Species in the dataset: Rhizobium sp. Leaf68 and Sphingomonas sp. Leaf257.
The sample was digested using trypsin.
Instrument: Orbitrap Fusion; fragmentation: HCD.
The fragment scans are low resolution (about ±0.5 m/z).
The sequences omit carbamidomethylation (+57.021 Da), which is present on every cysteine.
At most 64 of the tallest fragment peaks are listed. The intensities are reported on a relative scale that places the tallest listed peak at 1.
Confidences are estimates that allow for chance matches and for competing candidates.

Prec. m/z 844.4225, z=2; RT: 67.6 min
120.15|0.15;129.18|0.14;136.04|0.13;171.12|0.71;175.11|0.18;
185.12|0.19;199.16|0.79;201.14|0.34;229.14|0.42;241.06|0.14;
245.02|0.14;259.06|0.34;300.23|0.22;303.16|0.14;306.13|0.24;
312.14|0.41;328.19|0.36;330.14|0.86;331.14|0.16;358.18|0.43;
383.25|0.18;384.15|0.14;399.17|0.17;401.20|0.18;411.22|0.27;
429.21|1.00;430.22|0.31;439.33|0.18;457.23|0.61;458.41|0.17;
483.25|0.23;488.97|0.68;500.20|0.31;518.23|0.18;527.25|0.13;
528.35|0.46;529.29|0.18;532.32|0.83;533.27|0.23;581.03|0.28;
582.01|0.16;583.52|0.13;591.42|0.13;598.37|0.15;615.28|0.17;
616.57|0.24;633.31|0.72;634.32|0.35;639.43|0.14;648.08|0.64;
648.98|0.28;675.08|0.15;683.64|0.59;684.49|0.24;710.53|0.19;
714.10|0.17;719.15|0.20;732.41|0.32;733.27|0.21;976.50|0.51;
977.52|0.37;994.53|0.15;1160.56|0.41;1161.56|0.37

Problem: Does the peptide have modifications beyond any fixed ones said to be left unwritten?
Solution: No.

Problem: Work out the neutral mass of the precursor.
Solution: Computed: 1686.830 Da. Method: (m/z − 1.00728) × 2.

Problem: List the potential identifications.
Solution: {"VVEEAPSPFVTPEMR": 0.99}

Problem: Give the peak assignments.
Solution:
175.11	y1
306.13	y2
633.31	y5
732.41	y6
976.50	y8
488.97	y8++
1160.56	y10
581.03	y10++
616.57	y11++
199.16	b2
328.19	b3
457.23	b4
528.35	b5
615.28	y5-H2O
439.33	b4-H2O
171.12	a2
300.23	a3
429.21	a4
532.32	y4 or y9++
120.15	imm F
458.41	b4 M+1
529.29	b5 M+1
634.32	y5 M+1
977.52	y8 M+1
1161.56	y10 M+1

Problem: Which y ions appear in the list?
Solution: y1, y2, y5, y6, y8, y10 and y11.